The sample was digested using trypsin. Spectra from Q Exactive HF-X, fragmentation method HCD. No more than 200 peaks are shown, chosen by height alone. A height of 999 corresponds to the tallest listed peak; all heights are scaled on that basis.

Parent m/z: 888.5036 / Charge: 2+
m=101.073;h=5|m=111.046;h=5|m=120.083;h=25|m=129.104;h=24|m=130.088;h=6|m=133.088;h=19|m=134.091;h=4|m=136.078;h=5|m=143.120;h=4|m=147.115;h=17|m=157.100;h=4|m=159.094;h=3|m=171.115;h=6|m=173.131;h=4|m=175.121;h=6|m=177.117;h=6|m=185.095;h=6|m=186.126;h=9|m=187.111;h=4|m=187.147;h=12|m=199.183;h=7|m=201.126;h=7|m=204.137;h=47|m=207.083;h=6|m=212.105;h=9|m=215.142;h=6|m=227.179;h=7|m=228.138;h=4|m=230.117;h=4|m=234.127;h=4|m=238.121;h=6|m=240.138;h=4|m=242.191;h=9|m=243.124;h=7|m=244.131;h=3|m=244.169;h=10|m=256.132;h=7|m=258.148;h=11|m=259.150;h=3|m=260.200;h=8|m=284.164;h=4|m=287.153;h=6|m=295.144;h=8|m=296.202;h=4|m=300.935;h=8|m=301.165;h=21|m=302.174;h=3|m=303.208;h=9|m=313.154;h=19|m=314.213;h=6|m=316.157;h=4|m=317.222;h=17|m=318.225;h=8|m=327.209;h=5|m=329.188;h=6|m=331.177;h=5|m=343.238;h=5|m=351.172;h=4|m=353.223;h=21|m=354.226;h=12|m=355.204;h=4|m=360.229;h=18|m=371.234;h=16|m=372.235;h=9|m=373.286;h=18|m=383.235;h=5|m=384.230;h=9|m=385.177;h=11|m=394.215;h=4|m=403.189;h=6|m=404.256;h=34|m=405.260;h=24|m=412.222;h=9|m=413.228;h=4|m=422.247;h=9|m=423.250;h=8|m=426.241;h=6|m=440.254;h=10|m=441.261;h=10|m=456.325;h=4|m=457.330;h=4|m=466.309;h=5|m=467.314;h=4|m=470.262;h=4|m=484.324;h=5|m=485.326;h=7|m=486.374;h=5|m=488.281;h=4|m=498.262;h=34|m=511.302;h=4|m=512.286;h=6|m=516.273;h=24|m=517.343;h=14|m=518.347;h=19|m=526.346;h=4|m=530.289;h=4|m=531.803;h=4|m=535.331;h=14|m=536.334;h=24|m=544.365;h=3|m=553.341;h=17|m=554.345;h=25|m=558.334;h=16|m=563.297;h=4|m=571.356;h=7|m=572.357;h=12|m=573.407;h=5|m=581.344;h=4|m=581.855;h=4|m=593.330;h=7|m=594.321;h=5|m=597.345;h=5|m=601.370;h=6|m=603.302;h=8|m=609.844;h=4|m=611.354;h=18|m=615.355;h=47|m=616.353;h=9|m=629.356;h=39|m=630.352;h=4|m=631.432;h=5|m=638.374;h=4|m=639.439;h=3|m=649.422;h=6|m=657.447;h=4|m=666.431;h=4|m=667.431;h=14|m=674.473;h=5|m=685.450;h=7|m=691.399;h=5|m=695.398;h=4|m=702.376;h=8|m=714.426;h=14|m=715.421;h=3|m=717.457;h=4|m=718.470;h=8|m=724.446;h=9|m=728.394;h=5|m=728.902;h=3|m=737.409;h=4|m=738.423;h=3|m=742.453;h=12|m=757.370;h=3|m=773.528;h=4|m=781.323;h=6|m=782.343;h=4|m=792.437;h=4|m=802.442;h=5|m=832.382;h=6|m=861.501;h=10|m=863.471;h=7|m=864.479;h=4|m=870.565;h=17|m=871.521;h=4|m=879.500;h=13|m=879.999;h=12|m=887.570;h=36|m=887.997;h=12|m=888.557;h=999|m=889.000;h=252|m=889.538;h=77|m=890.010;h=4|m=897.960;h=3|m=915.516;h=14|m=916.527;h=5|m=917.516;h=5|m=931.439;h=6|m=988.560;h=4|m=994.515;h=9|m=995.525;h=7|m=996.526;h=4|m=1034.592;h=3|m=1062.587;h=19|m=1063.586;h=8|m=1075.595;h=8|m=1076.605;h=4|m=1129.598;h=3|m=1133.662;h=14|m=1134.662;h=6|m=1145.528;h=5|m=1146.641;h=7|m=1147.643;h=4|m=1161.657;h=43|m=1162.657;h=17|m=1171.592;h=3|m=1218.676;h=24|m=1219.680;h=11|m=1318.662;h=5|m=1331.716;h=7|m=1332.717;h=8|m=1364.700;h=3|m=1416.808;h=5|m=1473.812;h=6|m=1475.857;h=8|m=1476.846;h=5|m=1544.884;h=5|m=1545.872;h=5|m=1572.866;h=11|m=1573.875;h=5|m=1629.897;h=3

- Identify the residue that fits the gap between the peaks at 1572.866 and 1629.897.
  The gap amounts to 57.031; the matching residue is glycine (G) at residue mass 57.021.

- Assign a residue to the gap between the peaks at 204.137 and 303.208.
  With a residue mass of 99.068, valine (V) matches the gap of 99.071.

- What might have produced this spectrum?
  SGRPIGSFLFVGPTGVGK, secure, 99%

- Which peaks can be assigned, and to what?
  120.083 is immonium F; 129.104 is y1-H2O; 130.088 is y1-NH3; 147.115 is y1; 186.126 is y2-H2O; 187.111 is y2-NH3; 204.137 is y2; 238.121 is internal GPT-H2O; 240.138 is internal IGS-H2O; 256.132 is internal GPT; 258.148 is internal IGS; 259.150 is internal IGS isotope; 301.165 is b3; 303.208 is y3; 313.154 is internal GPTG; 355.204 is internal PIGS; 360.229 is y4; 412.222 is internal PTGVG; 413.228 is internal PTGVG isotope; 422.247 is y9-H2O++; 511.302 is b5; 531.803 is b10++; 558.334 is y6; 597.345 is y7-H2O; 609.844 is b12++; 615.355 is y7; 616.353 is y7 isotope; 714.426 is y8; 728.394 is b15-H2O++; 737.409 is b15++; 738.423 is y15++; 861.501 is y9; 879.500 is p-H2O++; 879.999 is p-H2O++ isotope; 915.516 is b9; 916.527 is b9 isotope; 1034.592 is a10; 1062.587 is b10; 1063.586 is b10 isotope; 1133.662 is a11; 1134.662 is a11 isotope; 1161.657 is b11; 1162.657 is b11 isotope; 1218.676 is b12; 1219.680 is b12 isotope; 1473.812 is b15; 1475.857 is y15; 1544.884 is a16; 1572.866 is b16; 1573.875 is b16 isotope; 1629.897 is b17

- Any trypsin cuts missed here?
  No, none.